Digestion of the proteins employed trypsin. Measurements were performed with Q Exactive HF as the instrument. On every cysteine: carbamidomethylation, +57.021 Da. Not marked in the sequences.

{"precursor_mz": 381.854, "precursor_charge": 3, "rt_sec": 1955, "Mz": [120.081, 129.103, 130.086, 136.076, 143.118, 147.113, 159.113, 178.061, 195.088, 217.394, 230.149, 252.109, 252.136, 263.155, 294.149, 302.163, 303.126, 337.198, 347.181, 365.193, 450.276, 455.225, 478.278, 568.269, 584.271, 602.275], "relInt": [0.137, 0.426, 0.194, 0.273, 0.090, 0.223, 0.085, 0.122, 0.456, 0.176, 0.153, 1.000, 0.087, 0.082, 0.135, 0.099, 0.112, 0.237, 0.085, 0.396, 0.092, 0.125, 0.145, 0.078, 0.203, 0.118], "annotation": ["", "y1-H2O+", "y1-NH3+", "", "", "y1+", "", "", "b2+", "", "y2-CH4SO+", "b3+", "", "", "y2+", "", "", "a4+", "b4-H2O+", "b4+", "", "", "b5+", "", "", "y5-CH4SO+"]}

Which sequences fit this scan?
GHGLIEENM[Oxidation]K
Estimated probability: 99%
Alternatives: none close

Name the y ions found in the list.
y1 and y2.